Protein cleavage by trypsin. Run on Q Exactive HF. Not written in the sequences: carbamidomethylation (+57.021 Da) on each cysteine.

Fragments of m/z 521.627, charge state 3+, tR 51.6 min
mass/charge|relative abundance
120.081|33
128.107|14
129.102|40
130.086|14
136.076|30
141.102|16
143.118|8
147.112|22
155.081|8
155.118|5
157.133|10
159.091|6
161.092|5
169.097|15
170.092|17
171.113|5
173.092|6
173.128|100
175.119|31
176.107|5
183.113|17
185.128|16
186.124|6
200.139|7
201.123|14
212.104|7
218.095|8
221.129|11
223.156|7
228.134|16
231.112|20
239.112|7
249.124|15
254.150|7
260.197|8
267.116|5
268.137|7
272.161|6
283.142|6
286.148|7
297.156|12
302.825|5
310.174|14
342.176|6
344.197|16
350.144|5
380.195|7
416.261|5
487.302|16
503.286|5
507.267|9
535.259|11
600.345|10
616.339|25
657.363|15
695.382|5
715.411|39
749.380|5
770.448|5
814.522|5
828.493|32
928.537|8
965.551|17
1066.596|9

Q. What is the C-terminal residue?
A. Arginine, symbol R.

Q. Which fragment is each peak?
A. 173.128 a2; 175.119 y1; 183.113 b2-H2O; 201.123 b2; 286.148 y2-NH3; 297.156 internal PAQ; 416.261 y3; 487.302 y4; 535.259 internal PAQTH; 616.339 y5; 715.411 y6; 828.493 y7; 965.551 y8; 1066.596 y9

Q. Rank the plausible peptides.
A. TVPAQTHLVEALQR [almost certain, 98%]
Likely interfering peptide: ISALGPGGLTR (2+), giving 272.161 b3; 600.345 y6; 657.363 y7; 770.448 y8